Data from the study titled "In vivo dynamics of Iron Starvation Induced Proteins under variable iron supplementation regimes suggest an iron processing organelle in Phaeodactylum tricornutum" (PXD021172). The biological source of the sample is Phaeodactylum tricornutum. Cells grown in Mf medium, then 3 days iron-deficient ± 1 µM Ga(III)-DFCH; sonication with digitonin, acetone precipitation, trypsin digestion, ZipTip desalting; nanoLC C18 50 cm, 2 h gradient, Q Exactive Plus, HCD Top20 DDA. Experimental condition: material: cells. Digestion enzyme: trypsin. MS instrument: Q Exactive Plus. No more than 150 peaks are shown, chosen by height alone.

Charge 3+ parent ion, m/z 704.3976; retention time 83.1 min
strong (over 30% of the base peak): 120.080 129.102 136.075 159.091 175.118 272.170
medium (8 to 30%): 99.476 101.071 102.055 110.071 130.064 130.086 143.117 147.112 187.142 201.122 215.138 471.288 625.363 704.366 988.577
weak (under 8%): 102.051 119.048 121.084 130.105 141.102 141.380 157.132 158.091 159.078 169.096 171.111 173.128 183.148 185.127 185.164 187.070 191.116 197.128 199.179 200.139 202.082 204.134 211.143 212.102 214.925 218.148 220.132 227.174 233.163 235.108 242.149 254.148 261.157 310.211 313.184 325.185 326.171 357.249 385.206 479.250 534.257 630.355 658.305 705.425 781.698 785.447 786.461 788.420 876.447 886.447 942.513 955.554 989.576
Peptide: TLEGADSLVIAVGFIPGNPLK (strong, 90%)
PTMs: none | Molecular formula: C97H159N23O29 | Calculated monoisotopic mass: 2110.1674 Da | Matched intensity: 43% | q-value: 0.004 | Species: Phaeodactylum tricornutum | Neutral mass: 2110.171 Da | Stretches of unproven order: T1-L2, E3-V9, I10-I15, P16-G17, P19-L20
Peaks accounted for: 102.06 immonium E, 120.08 immonium F, 121.08 immonium F iso1, 129.10 y1-H2O, 130.09 y1-NH3, 130.11 y1-H2O iso1, 147.11 y1, 187.14 a2, 197.13 b2-H2O, 215.14 b2, 313.18 y6^2, 325.19 NPL internal, 326.17 b3-H2O, 357.25 y3, 471.29 y4, 625.36 y6, 886.45 b9